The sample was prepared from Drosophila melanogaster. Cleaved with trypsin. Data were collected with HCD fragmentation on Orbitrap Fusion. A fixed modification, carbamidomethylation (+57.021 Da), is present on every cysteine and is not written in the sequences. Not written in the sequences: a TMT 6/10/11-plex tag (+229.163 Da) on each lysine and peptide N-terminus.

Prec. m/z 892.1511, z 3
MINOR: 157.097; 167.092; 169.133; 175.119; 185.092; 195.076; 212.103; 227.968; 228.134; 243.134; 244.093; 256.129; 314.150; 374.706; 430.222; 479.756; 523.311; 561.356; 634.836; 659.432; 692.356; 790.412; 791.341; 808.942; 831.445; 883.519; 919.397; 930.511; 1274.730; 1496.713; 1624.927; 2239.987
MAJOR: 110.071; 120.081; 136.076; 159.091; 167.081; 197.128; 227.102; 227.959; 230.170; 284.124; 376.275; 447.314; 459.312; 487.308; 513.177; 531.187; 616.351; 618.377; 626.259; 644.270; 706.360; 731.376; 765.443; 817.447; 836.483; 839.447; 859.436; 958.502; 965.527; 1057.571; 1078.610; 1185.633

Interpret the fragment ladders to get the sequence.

The precursor at m/z 892.1511 with charge 3+ has a neutral mass of 2673.431 Da.

y ladder (C-terminus first), start = water + proton (19.018):
y1 376.275: +357.257 = K(+229.16)
y2 447.314: +71.039 = A
y3 561.356: +114.042 = N
y4 618.377: +57.021 = G
y5 765.443: +147.066 = F
y6 836.483: +71.040 = A
y7 965.527: +129.044 = E
y8 1078.610: +113.083 = L/I
y10 1274.730: +196.120 = a gap that fits P + V (order open)
Between the last y ion and the whole peptide (MH+): 1399.71 = an unresolved gap

b ladder (N-terminus first), start = proton (1.007):
b(n) 487.308: +486.301 = a gap that fits R + T, after taking off the terminal +229.16 (order open)
b(n) 616.351: +129.043 = E
b(n) 731.376: +115.025 = D
b(n) 859.436: +128.060 = Q
b(n) 958.502: +99.066 = V
b(n) 1057.571: +99.069 = V
b(n) 1185.633: +128.062 = Q

From b 1185.633, y 1274.730 and the neutral mass: 215.08 = a gap that fits N + T, or Q + S (order open)

From these steps alone: <486.301>EDQVVQ<215.08><196.120>LEAFGNAK. L is written for L/I.

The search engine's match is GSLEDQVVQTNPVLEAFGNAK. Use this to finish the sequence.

486.301: [TMT6plex]-GSL, 486.300 by calculation
215.08: TN, 215.091 by calculation
196.120: PV, 196.121 by calculation
Peptide mass: 2673.438 Da (calculated).

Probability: 0.99
Fragment assignments:
mz,ion
120.081,imm. F
859.436,b6
230.170,intact tag
958.502,b7
1057.571,b8
618.377,y4
376.275,y1
765.443,y5
731.376,b5
836.483,y6
459.312,a3
1078.610,y8
965.527,y7
447.314,y2
487.308,b3
1185.633,b9
197.128,internal-PV
616.351,b4
1274.730,y10
212.103,internal-NP
930.511,a7
831.445,a6
228.134,internal-QV
169.133,internal-PV-CO
561.356,y3
244.093,internal-DQ
243.134,internal-LE